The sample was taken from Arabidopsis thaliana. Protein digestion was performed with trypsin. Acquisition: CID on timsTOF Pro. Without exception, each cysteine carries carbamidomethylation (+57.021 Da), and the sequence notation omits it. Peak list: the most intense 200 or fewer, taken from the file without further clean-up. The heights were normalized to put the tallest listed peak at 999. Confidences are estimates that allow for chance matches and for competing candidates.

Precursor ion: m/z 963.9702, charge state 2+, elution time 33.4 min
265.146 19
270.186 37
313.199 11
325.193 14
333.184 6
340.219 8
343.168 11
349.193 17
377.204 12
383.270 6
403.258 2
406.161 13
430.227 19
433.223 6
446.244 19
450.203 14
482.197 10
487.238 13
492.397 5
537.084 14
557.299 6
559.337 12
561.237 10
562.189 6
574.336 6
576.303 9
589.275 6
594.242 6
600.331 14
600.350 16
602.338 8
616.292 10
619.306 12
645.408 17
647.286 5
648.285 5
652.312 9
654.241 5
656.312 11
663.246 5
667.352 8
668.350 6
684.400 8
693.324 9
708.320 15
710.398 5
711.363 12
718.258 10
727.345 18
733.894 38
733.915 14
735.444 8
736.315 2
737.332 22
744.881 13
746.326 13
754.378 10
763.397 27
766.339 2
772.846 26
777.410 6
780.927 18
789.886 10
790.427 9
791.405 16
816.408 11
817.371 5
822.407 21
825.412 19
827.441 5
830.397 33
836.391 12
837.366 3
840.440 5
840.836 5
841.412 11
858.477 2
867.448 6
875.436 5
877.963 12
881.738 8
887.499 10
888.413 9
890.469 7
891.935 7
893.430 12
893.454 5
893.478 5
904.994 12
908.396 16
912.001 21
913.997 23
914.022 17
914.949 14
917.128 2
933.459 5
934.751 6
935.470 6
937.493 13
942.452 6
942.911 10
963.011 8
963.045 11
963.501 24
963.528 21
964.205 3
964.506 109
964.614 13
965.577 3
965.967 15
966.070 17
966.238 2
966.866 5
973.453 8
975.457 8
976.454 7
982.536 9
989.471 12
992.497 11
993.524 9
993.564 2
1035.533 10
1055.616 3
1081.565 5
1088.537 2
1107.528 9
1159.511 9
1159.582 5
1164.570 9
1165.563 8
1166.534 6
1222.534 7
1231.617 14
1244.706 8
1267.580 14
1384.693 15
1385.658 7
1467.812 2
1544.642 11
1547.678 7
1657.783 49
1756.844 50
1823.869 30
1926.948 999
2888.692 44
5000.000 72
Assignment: VAVICGYGDVGKGCAAAMK 90%
Chemical formula: C81H135N23O25S3 | Calculated monoisotopic mass: 1925.9162 Da | Intensity explained: 12% | Observed mass: 1925.926 Da
Identified fragments: 349.193 [y3], 708.320 [y7], 893.430 [y9], 992.497 [y10], 1107.528 [y11], 1164.570 [y12], 1544.642 [y15], 772.846 [y15^2+], 1657.783 [y16], 1756.844 [y17], 270.186 [b3], 383.270 [b4], 600.331 [b6], 763.397 [b7], 789.886 [b16^2+], 825.412 [b17^2+], 816.408 [b17-H2O^2+]